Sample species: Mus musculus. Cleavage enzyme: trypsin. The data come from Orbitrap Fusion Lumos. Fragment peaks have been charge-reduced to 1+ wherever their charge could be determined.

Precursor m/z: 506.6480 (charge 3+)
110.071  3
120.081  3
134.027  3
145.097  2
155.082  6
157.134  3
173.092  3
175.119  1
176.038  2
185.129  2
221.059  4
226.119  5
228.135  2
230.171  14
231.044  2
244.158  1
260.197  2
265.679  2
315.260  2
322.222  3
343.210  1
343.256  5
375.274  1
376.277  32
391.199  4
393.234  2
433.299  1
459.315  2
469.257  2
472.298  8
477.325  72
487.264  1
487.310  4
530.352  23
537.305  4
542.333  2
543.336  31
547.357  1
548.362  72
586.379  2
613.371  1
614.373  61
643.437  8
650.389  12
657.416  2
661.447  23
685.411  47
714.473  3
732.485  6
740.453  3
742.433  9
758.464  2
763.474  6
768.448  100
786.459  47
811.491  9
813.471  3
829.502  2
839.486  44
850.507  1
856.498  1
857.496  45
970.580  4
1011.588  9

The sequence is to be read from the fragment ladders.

At charge 3+, a precursor m/z of 506.6480 gives a neutral mass of 1516.922 Da.

The y series is read from the C-terminus and starts from water plus a proton (19.018):
y1 376.277: +357.259 = K(+229.16)
y2 477.325: +101.048 = T
y3 548.362: +71.037 = A
y4 661.447: +113.085 = L/I
y5 732.485: +71.038 = A
Intact peptide (MH+) less the final y ion: 785.44 = residues left unassigned

The b series goes from the N-terminus, and its starting value is a proton (1.007):
b1 343.256: +342.249 = L/I with the terminal +229.16
b2 472.298: +129.042 = E
b3 543.336: +71.038 = A
b4 614.373: +71.037 = A
b5 685.411: +71.038 = A
b6 786.459: +101.048 = T
b7 857.496: +71.037 = A
b8 970.580: +113.084 = L/I
From the end of the b ladder to the whole peptide (MH+, less water): 529.34 = residues left unassigned

Sequence matched: (tmt)-LEAAATALATK(tmt) (theoretical mass 1516.923 Da). Telling L from I takes more than these masses.

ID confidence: very high
Fragment ions: 376.277 = y1; 477.325 = y2; 548.362 = y3; 661.447 = y4; 732.485 = y5; 343.256 = b1; 472.298 = b2; 543.336 = b3; 614.373 = b4; 685.411 = b5; 786.459 = b6; 857.496 = b7; 970.580 = b8; 459.315 = y2-H2O; 530.352 = y3-H2O; 265.679 = y3-H2O++; 643.437 = y4-H2O; 322.222 = y4-H2O++; 714.473 = y5-H2O; 768.448 = b6-H2O; 839.486 = b7-H2O; 315.260 = a1; 586.379 = a4; 657.416 = a5; 758.464 = a6; 829.502 = a7; 145.097 = internal AT-CO; 155.082 = internal AT-H2O; 157.134 = internal AL-CO; 173.092 = internal AT; 185.129 = internal AL; 230.171 = cleaved tag